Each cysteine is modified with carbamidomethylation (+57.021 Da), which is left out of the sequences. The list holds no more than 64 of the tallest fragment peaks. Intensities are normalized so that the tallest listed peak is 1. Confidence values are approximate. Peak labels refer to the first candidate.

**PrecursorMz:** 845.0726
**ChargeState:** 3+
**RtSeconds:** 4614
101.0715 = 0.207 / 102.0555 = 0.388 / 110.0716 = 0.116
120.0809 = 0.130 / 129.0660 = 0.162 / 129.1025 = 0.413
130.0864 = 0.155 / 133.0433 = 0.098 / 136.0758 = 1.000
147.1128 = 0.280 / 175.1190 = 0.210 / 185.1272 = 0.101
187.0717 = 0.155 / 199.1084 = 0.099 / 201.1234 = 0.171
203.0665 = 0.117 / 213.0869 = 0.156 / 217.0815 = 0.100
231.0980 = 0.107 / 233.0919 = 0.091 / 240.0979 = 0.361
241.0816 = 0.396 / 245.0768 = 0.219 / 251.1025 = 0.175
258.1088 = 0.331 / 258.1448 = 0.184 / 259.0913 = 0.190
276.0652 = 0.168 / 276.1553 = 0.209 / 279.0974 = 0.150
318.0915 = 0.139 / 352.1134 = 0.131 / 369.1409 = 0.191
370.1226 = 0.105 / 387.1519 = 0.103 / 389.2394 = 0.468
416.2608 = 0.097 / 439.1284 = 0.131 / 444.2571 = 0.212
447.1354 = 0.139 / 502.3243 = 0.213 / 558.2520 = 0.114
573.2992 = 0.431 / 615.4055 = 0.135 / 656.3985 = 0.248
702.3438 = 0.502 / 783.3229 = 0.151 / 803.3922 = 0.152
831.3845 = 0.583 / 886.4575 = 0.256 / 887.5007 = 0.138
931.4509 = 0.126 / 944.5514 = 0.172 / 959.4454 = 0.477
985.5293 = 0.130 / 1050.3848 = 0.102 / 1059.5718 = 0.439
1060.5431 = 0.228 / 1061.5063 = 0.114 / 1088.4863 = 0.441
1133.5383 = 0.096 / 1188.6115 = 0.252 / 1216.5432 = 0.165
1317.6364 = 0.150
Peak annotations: [(147.1128, "y1+"), (276.1553, "y2+"), (389.2394, "y3+"), (502.3243, "y4+"), (615.4055, "y5+"), (1059.5718, "y10+"), (1188.6115, "y11+"), (444.2571, "b4+"), (573.2992, "b5+"), (702.3438, "b6+"), (831.3845, "b7+"), (959.4454, "b8+"), (1088.4863, "b9+"), (1216.5432, "b10+"), (129.1025, "y1-H2O+"), (130.0864, "y1-NH3+"), (258.1448, "y2-H2O+"), (416.2608, "a4+"), (803.3922, "a7+"), (931.4509, "a8+"), (369.1409, "internal EEQ-H2O"), (387.1519, "internal EEQ"), (101.0715, "imm. Q"), (102.0555, "imm. E")]
Possible sequences: {"SRSIEEEQEQEEDGGSQLILEK": "almost certain"}
Modifications: none
Intensity explained: 48%
From protein: Matrix-remodeling-associated protein 5 (MXRA5, Q9NR99)

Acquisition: The sample is from Homo sapiens. Recorded for this sample: material: breast tumour tissue (FFPE) spiked with super-SILAC mix. Digested with trypsin. Fragment ions were generated by HCD.